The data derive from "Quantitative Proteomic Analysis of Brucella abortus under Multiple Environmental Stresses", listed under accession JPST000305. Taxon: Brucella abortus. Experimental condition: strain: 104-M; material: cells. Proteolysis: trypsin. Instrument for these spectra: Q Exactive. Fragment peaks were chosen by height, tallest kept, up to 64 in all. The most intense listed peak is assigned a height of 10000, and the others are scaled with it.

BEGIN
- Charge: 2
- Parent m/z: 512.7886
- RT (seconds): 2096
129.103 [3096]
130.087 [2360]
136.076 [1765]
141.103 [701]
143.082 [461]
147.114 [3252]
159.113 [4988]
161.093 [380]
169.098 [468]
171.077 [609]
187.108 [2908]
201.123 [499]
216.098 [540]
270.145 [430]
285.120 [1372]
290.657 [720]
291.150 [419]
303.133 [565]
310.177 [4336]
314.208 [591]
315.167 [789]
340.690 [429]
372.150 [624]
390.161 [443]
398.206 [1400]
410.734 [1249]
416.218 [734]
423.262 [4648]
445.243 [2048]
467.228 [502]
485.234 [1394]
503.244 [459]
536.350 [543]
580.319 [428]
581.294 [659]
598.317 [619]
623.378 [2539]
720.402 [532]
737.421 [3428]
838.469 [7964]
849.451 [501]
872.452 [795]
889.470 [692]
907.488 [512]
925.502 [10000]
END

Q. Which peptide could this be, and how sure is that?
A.
1) VSTNSILYK: very high, 99%

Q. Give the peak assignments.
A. y1 = 147.114, y2 = 310.177, y3 = 423.262, y4 = 536.350, y5 = 623.378, y6 = 737.421, y7 = 838.469, y8 = 925.502, b2 = 187.108, y1-H2O = 129.103, y1-NH3 = 130.087, y7-H2O^2 = 410.734, y8-H2O = 907.488, b2-H2O = 169.098, b3-H2O = 270.145, a2 = 159.113, int SI = 201.123, int TN = 216.098, int STN-H2O = 285.120, int STN = 303.133, int SIL = 314.208, int NSI = 315.167, int STNS = 390.161, int TNSI = 416.218, Imm-Y = 136.076

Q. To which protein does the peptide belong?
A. C-type lysozyme inhibitor domain-containing protein (BruAb1_0462, Q57ES7), residues 38 to 46.

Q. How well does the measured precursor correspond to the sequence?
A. The computed m/z is 512.7873; the error is therefore +2.5 ppm.

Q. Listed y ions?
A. y1, y2, y3, y4, y5, y6, y7 and y8.

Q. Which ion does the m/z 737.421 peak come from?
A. The peak at m/z 737.421 is the ion y6, which here means the last 6 residues (NSILYK), charge 1+.